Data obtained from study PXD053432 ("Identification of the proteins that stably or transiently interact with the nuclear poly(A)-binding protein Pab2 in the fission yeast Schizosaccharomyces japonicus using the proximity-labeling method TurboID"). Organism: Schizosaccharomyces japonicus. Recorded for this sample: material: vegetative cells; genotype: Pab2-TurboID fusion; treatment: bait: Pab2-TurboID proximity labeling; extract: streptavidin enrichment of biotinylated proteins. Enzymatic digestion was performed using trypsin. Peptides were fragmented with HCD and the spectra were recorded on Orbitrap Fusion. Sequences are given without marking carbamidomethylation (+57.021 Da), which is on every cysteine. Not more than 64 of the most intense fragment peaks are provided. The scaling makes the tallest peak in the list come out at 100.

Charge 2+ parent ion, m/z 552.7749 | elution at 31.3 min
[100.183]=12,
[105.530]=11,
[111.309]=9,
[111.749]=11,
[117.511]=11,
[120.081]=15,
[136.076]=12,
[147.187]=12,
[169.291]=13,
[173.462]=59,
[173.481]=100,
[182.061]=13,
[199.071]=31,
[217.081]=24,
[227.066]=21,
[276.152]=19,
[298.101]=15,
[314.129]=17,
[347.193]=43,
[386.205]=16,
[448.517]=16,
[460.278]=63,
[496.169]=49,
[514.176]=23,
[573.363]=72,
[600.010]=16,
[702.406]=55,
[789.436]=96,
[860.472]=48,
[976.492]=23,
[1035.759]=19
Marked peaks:
y_3 347.19
y_4 460.28
y_5 573.36
y_6 702.41
y_7 789.44
y_8 860.47
b_2-H2O 227.07
b_3-H2O 298.10
b_5-H2O 514.18
a_2 217.08
Candidate: EDASELLAEK (confident)
Modifications: none | Elemental formula: C46H77N11O20 | Calculated mass: 1103.5346 Da | Explained intensity: 49% | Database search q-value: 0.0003 | Residues whose order the peaks leave open: E1-D2, A8-K10